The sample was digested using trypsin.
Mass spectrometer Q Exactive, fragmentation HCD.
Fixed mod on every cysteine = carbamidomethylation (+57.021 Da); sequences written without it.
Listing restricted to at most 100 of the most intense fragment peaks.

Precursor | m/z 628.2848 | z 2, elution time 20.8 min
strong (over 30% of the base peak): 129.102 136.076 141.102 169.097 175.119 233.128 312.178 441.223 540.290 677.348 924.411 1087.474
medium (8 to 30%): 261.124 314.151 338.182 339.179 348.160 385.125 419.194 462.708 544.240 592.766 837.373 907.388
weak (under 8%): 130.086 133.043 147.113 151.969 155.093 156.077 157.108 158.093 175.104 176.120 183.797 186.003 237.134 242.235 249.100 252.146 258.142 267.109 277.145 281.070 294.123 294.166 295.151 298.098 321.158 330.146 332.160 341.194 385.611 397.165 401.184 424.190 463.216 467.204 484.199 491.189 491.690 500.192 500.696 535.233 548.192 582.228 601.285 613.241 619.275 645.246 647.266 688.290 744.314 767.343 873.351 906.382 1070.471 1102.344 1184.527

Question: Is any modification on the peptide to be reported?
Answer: No.

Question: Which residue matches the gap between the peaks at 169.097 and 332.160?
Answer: The gap amounts to 163.063; the matching residue is tyrosine (Y) at residue mass 163.063.

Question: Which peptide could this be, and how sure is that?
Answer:
- APYSCHVEHR (99%)

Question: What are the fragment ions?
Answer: Imm-C(cam) (133.043); Imm-Y (136.076); a2 (141.102); y1-H2O (157.108); y1-NH3 (158.093); b2 (169.097); y1 (175.119); PY-CO internal (233.128); HV internal (237.134); EH-H2O internal (249.100); PY internal (261.124); EH internal (267.109); y2-H2O (294.166); y2-NH3 (295.151); CH internal (298.098); y2 (312.178); b3-H2O (314.151); b3 (332.160); y5(2+) (339.179); CHV internal (397.165); b4-H2O (401.184); b4 (419.194); y3-NH3 (424.190); y3 (441.223); y7(2+) (462.708); SCHV internal (484.199); y8-H2O(2+) (535.233); y4 (540.290); y8(2+) (544.240); YSCH internal (548.192); y9(2+) (592.766); precursor-H2O(2+) (619.275); PYSCH internal (645.246); y5 (677.348); PYSCHV internal (744.314); y6 (837.373); y7-NH3 (907.388); y7 (924.411); y8 (1087.474); y9 (1184.527)

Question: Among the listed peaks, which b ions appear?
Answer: b2, b3 and b4.

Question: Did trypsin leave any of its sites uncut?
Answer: Count: 0.